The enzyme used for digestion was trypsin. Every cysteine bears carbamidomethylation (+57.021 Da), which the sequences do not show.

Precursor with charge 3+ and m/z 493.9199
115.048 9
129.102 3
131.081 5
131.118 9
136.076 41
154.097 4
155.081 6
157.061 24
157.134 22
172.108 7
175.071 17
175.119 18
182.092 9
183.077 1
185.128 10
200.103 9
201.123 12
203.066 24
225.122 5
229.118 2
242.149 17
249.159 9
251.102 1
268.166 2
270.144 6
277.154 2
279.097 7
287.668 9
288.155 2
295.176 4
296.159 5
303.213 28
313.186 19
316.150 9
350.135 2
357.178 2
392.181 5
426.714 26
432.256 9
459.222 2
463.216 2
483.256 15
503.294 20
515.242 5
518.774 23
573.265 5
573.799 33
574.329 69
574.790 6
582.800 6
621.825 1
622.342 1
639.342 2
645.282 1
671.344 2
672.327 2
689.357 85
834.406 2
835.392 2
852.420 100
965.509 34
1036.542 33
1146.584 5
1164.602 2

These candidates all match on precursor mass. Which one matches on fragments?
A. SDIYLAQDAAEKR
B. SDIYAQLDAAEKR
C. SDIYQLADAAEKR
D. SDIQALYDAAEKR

Option D. A count of matched b and y ions gives 12 for A, 12 for B, 12 for C and 19 for D.

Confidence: 99%
Fragment ions: [(175.12, "y1"), (303.21, "y2"), (432.26, "y3"), (503.29, "y4"), (574.33, "y5"), (287.67, "y5++"), (689.36, "y6"), (852.42, "y7"), (426.71, "y7++"), (965.51, "y8"), (483.26, "y8++"), (1036.54, "y9"), (518.77, "y9++"), (1164.60, "y10"), (582.80, "y10++"), (639.34, "y11++"), (203.07, "b2"), (316.15, "b3"), (515.24, "b5"), (671.34, "y6-H2O"), (672.33, "y6-NH3"), (834.41, "y7-H2O"), (835.39, "y7-NH3"), (1146.58, "y10-H2O"), (573.80, "y10-H2O++"), (175.07, "a2"), (288.16, "a3"), (157.13, "internal-AL-CO"), (172.11, "internal-QA-CO"), (185.13, "internal-AL"), (200.10, "internal-QA"), (201.12, "internal-DI-CO"), (229.12, "internal-DI"), (242.15, "internal-IQ"), (249.16, "internal-LY-CO"), (251.10, "internal-YD-CO"), (277.15, "internal-LY"), (279.10, "internal-YD"), (313.19, "internal-IQA"), (350.14, "internal-YDA"), (357.18, "internal-DIQ"), (392.18, "internal-LYD"), (463.22, "internal-ALYD"), (136.08, "imm(Y)")]